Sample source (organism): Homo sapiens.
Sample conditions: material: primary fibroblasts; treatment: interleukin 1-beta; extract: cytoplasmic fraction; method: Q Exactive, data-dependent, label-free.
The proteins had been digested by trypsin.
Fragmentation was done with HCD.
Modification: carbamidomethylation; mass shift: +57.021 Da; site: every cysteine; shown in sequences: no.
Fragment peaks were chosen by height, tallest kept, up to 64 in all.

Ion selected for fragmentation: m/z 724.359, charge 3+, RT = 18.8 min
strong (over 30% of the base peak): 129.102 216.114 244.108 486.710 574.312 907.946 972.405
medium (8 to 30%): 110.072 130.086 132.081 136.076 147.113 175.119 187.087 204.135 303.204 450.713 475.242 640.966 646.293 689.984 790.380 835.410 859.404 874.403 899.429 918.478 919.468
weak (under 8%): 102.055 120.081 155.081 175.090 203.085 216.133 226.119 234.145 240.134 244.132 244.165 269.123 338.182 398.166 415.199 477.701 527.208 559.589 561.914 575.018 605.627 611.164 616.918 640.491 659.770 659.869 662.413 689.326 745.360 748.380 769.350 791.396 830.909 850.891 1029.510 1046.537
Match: GWIPGNEENKQKTDVHYR, probability 99%
Neutral mass: 2170.055 Da | Residues the ladder does not order: G1-W2, N6-K10
Annotated peaks: 102.055 -> immonium E; 110.072 -> immonium H; 136.076 -> immonium Y; 155.081 -> internal PG; 175.119 -> y1+; 216.114 -> a2+; 244.108 -> b2+; 269.123 -> internal PGN; 338.182 -> y2+; 398.166 -> internal PGNE; 475.242 -> y3+; 527.208 -> internal PGNEE; 574.312 -> y4+; 605.627 -> y15+++; 689.326 -> y5+; 790.380 -> y6+; 830.909 -> y13++; 850.891 -> y14-NH3++; 859.404 -> y14++; 899.429 -> y15-NH3++; 907.946 -> y15++; 918.478 -> y7+; 1029.510 -> y8-NH3+; 1046.537 -> y8+